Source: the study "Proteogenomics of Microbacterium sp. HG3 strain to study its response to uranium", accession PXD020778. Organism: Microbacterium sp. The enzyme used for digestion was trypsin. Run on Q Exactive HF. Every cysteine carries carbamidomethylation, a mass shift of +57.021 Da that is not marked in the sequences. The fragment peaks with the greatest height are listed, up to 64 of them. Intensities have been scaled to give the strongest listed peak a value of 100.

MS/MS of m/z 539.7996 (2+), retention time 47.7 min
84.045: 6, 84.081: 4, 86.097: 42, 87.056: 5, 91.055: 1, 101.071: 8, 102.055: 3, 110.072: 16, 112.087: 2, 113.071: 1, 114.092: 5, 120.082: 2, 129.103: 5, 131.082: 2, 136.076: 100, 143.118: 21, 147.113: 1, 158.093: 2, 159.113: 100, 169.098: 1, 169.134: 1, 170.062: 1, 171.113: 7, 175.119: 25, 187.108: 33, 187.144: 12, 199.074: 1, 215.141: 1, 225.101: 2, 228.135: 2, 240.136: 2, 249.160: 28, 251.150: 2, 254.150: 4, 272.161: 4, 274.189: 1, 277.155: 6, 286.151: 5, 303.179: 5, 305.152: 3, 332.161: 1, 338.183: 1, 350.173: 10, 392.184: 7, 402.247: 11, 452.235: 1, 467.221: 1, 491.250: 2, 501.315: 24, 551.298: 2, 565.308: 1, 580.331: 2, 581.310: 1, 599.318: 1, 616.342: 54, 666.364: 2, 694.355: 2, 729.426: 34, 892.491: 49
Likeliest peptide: SVYLDVVQR, very high, 99%
Theoretical neutral mass: 1077.5819 Da; Precursor mass error: +2.6 ppm; Matched intensity: 82%; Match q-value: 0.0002; Observed mass: 1077.585 Da; Residues the ladder does not order: S1-V2
Assignments: 159.113 -> a2 | 136.076 -> immonium Y | 616.342 -> y5 | 892.491 -> y7 | 86.097 -> immonium L/I | 729.426 -> y6 | 187.108 -> b2 | 249.160 -> YL-CO internal | 175.119 -> y1 | 501.315 -> y4 | 402.247 -> y3 | 350.173 -> b3 | 101.071 -> immonium Q | 392.184 -> YLD internal | 84.045 -> immonium Q-NH3 | 277.155 -> YL internal | 303.179 -> y2 | 286.151 -> y2-NH3 | 158.093 -> y1-NH3 | 112.087 -> immonium R-NH3 | 228.135 -> VQ internal | 491.250 -> VYLD internal | 332.161 -> b3-H2O | 599.318 -> y5-NH3 | 169.098 -> b2-H2O